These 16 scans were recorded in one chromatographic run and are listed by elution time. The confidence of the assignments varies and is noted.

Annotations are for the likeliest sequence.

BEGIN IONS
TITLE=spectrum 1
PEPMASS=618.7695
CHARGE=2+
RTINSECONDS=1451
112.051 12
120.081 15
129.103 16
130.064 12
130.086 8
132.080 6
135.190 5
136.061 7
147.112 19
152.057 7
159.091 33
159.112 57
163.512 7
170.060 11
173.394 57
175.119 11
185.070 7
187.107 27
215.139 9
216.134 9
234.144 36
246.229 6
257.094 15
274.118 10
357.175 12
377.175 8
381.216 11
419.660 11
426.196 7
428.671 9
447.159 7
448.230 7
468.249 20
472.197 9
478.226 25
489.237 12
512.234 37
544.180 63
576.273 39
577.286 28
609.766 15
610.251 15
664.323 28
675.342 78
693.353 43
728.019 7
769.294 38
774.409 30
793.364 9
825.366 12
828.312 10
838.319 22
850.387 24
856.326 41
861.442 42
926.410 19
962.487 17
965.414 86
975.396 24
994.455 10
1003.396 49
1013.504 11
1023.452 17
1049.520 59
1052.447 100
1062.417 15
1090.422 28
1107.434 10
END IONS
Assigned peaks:
  120.081 immonium F
  129.103 y1-H2O
  130.086 y1-NH3
  147.112 y1
  216.134 y2-H2O
  234.144 y2
  381.216 y3
  419.660 b7-H2O++
  428.671 b7++
  468.249 y4
  544.180 b4
  609.766 p-H2O++
  610.251 p-NH3++
  675.342 y6-H2O
  693.353 y6
  769.294 b6
  838.319 b7-H2O
  856.326 b7
  975.396 a8
  1003.396 b8
  1090.422 b9
Ranking:
  C(+39.99)ERDPQSFSK | 70%

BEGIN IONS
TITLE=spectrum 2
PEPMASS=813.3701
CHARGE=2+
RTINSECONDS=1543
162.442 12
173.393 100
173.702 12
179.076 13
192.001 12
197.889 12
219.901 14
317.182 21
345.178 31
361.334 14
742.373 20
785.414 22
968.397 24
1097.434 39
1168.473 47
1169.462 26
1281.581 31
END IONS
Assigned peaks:
  317.182 a4
  345.178 b4
  968.397 y8
  1097.434 y9
  1168.473 y10
  1281.581 y11
Ranking:
  TSGVIAESSM(+15.99)DEVER | 90%

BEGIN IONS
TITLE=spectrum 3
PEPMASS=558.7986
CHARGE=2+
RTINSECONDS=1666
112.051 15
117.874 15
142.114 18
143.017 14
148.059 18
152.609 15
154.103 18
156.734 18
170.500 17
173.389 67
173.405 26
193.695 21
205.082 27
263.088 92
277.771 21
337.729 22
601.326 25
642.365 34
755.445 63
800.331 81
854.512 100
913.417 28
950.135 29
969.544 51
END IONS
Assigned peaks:
  148.059 y1
  263.088 y2
  642.365 b6
  755.445 b7
  854.512 b8
  969.544 b9
Ranking:
  VTVRGEIVDE | 80%

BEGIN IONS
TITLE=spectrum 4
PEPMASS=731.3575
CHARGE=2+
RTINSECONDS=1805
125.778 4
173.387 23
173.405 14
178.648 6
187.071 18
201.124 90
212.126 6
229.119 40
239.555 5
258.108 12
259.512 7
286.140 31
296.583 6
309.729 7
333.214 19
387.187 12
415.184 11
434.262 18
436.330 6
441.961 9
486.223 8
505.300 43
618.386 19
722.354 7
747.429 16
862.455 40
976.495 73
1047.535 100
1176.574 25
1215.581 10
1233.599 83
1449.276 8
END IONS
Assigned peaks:
  187.071 GQ(+0.98) internal
  201.124 a2
  229.119 b2
  258.108 GQ(+0.98)A internal
  286.140 b3
  333.214 y3
  387.187 a4
  415.184 b4
  434.262 y4
  486.223 b5
  505.300 y5
  618.386 y6
  722.354 p-H2O++
  747.429 y7
  862.455 y8
  976.495 y9
  1047.535 y10
  1176.574 y11
  1215.581 y12-H2O
  1233.599 y12
Ranking:
  DLGQ(+0.98)ANDEIATSVK | 99%

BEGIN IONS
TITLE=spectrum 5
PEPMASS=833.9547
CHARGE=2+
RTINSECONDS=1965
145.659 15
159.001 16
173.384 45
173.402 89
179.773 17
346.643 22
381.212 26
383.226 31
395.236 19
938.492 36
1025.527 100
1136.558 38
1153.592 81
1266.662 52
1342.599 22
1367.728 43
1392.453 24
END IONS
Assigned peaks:
  381.212 y3
  383.226 b4-H2O
  938.492 y8
  1025.527 y9
  1136.558 y10-NH3
  1153.592 y10
  1266.662 y11
  1367.728 y12
Ranking:
  VVTTLQSSLQQTAYK | 90%

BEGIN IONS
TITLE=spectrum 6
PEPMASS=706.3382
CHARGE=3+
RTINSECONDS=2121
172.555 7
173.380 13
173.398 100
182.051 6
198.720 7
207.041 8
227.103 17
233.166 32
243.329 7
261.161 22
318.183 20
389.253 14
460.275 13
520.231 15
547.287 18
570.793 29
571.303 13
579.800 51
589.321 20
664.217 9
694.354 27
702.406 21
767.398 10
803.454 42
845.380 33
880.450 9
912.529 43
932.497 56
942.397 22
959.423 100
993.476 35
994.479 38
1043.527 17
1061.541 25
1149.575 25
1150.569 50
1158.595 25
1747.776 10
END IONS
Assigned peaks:
  227.103 PE internal
  460.275 y4
  520.231 b10-NH3++
  570.793 y10-H2O++
  579.800 y10++
  589.321 y5
  702.406 y6
  803.454 y7
  845.380 b8
  932.497 y8
  942.397 b9-NH3
  959.423 b9
  1043.527 y9-H2O
  1061.541 y9
  1158.595 y10
Ranking:
  GDNRVTSDNPEETLQ(+0.98)ALEK | 90%

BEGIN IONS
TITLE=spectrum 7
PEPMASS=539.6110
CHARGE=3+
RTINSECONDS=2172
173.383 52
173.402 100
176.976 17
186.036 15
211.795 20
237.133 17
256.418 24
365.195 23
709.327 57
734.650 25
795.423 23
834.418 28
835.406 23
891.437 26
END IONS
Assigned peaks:
  237.133 b2
  365.195 b3
  709.327 y7
  795.423 b7
  891.437 y9-H2O
Ranking:
  VHQPFVSLGTDGFGR | 90%

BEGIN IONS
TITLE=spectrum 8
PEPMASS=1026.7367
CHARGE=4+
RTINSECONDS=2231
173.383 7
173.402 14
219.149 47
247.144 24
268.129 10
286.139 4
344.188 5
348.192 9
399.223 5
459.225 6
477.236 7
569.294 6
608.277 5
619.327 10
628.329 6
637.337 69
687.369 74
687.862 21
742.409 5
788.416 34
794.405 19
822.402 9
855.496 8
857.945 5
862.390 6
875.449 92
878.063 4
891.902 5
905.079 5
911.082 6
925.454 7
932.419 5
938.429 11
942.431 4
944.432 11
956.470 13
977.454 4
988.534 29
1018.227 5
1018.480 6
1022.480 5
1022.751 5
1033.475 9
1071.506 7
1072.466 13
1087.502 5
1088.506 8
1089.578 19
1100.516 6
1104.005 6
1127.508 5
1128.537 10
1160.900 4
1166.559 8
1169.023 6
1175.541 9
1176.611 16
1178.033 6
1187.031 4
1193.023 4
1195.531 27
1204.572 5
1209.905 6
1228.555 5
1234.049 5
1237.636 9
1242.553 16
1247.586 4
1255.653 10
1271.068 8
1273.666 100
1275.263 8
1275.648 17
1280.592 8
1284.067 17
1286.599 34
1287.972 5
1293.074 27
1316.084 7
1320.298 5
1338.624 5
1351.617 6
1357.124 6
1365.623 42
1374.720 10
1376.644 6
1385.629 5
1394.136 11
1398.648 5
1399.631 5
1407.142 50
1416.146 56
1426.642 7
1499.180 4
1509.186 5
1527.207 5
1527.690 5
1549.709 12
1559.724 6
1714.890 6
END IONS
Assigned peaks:
  219.149 a2
  247.144 b2
  268.129 TPS-H2O internal
  286.139 TPS internal
  344.188 y6++
  348.192 b3
  399.223 PSTL internal
  459.225 b4-H2O
  477.236 b4
  608.277 b5
  628.329 y12-H2O++
  637.337 y12++
  687.369 y6
  687.862 y13++
  788.416 y7
  857.945 y17++
  875.449 y8
  944.432 b26+++
  988.534 y9
  1022.480 p-NH3++++
  1089.578 y10
  1176.611 y11
  1195.531 b21++
  1204.572 y23-NH3++
  1209.905 y34+++
  1255.653 y12-H2O
  1273.666 y12
  1286.599 y36+++
  1316.084 b24++
  1365.623 b25++
  1374.720 y13
  1407.142 b26-H2O++
  1416.146 b26++
  1499.180 b28-H2O++
  1549.709 b29-H2O++
  1714.890 y17
Ranking:
  FVTEMNSYAQ(+0.98)SLGLHHTHYGDPSGVTPSTLSTPSDQLK | 45%
  FVTEMN(+0.98)SYAQSLGLHHTHYGDPSGVTPSTLSTPSDQLK | 35%

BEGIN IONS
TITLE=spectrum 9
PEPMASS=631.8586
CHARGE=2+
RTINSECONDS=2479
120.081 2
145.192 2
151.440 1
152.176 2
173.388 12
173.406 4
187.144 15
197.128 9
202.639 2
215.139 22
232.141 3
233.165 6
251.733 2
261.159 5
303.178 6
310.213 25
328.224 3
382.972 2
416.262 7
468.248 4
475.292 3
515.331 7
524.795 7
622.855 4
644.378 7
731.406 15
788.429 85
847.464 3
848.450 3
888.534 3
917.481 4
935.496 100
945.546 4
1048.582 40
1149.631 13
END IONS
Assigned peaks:
  120.081 immonium F
  187.144 a2
  197.128 b2-H2O
  215.139 b2
  232.141 y2
  233.165 IF-CO internal
  261.159 IF internal
  303.178 y3
  310.213 b3-H2O
  328.224 b3
  416.262 y4
  468.248 y9++
  475.292 b4
  515.331 y5
  524.795 y10++
  622.855 p-H2O++
  644.378 y6
  731.406 y7
  788.429 y8
  847.464 b8
  917.481 y9-H2O
  935.496 y9
  1048.582 y10
  1149.631 y11
Ranking:
  ITIFGSQ(+0.98)VLAGR | 99%

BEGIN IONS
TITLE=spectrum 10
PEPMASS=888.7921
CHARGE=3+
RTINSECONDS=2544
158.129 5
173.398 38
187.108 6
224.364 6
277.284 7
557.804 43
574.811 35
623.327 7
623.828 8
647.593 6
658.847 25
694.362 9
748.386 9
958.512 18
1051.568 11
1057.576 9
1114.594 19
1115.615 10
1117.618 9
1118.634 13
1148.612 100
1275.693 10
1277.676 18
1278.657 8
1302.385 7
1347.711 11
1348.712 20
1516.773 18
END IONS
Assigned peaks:
  557.804 b12++
  574.811 y11++
  623.327 b13++
  623.828 b13++ isotope
  658.847 b14++
  694.362 b15++
  748.386 b8
  958.512 b10
  1051.568 y10
  1057.576 b11
  1114.594 b12
  1148.612 y11
  1277.676 y12
  1348.712 y13
  1516.773 b16
Ranking:
  SGAHPLNAPIVGMAAEPGGTGYWLVAK | 90%

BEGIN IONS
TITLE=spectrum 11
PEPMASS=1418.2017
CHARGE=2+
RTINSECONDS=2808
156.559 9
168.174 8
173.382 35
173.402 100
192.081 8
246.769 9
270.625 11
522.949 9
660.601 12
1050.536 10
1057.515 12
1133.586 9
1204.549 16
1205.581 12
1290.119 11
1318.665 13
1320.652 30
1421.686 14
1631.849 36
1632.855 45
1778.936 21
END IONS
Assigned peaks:
  1057.515 b11
  1133.586 y20++
  1204.549 b12
  1205.581 y11-H2O
  1320.652 y12
  1421.686 y13
  1631.849 y15
  1632.855 y15 isotope
  1778.936 y16
Ranking:
  AEGPGASPNYIFPLTPSTNFSVDNLAR | 60%

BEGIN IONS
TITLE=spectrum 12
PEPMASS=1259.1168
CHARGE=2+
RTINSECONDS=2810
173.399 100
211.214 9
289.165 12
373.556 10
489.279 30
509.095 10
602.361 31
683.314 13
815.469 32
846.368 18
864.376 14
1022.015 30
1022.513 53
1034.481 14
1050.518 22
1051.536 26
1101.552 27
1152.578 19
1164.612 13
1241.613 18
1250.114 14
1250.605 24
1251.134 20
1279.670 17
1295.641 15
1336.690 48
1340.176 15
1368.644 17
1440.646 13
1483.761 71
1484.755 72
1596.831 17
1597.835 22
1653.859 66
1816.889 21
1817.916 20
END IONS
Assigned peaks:
  289.165 y2
  489.279 y4
  602.361 y5
  815.469 y7
  846.368 b8-H2O
  864.376 b8
  1022.015 y18++
  1022.513 y18++ isotope
  1034.481 b10
  1050.518 y19++
  1250.114 p-H2O++
  1250.605 p-NH3++
  1279.670 y11
  1336.690 y12
  1440.646 b14
  1483.761 y13
  1484.755 y13 isotope
  1596.831 y14
  1597.835 y14 isotope
  1653.859 y15
Ranking:
  SQTTGPQ(+0.98)YGIFGDSYVNVLSLNR | 65%

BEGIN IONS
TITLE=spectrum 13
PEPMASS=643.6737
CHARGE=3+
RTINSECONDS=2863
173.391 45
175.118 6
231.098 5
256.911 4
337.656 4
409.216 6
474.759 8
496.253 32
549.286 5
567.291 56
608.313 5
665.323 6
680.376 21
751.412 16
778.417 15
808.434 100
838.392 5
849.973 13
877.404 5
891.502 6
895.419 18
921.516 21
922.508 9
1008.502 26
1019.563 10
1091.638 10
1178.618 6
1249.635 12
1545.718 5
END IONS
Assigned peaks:
  175.118 y1
  231.098 b2
  409.216 y3
  496.253 y4
  549.286 y5-H2O
  567.291 y5
  680.376 y6
  751.412 y7
  808.434 y8
  838.392 b8
  849.973 y17++
  877.404 b9-H2O
  895.419 b9
  921.516 y9
  1008.502 b10
  1178.618 b12
  1249.635 b13
Ranking:
  ETPEGPNIGLIGALASYAR | 99%

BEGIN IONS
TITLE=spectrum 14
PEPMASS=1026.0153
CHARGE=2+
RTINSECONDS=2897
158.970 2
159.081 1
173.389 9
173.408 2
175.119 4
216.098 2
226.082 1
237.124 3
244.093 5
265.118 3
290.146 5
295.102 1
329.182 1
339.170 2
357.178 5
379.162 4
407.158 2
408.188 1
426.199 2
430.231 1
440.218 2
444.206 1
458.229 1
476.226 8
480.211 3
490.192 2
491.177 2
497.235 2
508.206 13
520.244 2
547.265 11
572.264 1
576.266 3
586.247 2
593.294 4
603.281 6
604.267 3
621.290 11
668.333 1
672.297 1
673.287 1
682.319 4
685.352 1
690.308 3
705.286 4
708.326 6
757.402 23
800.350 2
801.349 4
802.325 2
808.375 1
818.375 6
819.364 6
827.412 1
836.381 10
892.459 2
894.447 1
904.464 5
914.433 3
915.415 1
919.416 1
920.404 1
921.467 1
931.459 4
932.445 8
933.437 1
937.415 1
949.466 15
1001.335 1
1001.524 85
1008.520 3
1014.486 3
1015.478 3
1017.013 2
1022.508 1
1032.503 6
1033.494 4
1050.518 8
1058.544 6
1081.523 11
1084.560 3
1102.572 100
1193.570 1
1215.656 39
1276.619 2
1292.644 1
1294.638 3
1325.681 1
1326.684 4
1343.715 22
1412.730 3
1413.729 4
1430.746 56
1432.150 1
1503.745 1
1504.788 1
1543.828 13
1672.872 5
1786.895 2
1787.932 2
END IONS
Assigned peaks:
  175.119 y1
  216.098 SQ internal
  226.082 NE-H2O internal
  237.124 a2
  244.093 NE internal
  265.118 b2
  290.146 y2
  329.182 LSQ internal
  339.170 NEL-H2O internal
  357.178 NEL internal
  379.162 b3
  407.158 YNE internal
  430.231 SQIT internal
  458.229 ELSQ internal
  476.226 y3
  480.211 a4
  490.192 b4-H2O
  491.177 b4-NH3
  508.206 b4
  520.244 YNEL internal
  547.265 y4
  593.294 a5
  603.281 b5-H2O
  604.267 b5-NH3
  621.290 b5
  690.308 b6-H2O
  708.326 b6
  757.402 y6
  818.375 b7-H2O
  836.381 b7
  904.464 y7
  921.467 a8
  931.459 b8-H2O
  932.445 b8-NH3
  949.466 b8
  1001.524 y8
  1017.013 p-H2O++
  1032.503 b9-H2O
  1033.494 b9-NH3
  1050.518 b9
  1084.560 y9-H2O
  1102.572 y9
  1215.656 y10
  1276.619 b11-H2O
  1294.638 b11
  1326.684 y11-NH3
  1343.715 y11
  1412.730 y12-H2O
  1413.729 y12-NH3
  1430.746 y12
  1543.828 y13
  1672.872 y14
Ranking:
  TYNELSQITPFPIAWDR | 99%

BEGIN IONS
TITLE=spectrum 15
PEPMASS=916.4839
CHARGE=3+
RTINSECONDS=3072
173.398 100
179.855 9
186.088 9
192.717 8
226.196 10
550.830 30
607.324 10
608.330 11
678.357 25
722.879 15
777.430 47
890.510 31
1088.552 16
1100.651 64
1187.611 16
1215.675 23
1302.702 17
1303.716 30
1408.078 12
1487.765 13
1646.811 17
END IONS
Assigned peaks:
  186.088 AN internal
  550.830 y11++
  607.324 y6
  608.330 y12++
  678.357 y7
  777.430 y8
  890.510 y9
  1088.552 b11
  1100.651 y11
  1187.611 b12
  1215.675 y12
  1302.702 y13
  1303.716 y13 isotope
  1487.765 y15
Ranking:
  IGESASTIDTLVANASDPLIVANAAGFK with an M+2 precursor | 90%

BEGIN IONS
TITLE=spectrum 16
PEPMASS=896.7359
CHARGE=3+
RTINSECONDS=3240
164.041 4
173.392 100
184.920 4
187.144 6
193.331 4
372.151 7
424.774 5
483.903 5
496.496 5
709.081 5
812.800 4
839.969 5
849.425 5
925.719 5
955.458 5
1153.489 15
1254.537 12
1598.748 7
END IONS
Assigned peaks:
  187.144 a2
  372.151 y3
  1153.489 y9
  1254.537 y10
Ranking:
  TITDGDITSWC(+57.02)ALTGDWFYLHTD | 60%

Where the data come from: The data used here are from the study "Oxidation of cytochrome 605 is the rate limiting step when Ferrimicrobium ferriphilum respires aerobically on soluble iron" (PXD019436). The sample under study is from Ferrimicrobium acidiphilum DSM 19497. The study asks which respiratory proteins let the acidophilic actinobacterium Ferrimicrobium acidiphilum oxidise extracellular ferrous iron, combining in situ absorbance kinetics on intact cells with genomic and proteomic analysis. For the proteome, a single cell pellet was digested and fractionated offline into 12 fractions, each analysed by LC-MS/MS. Experimental condition: run type: fraction series; strain: DSM 19497; material: cells; fraction: basic reverse phase fraction 02. Digestion: trypsin. Acquired on Orbitrap Fusion with HCD.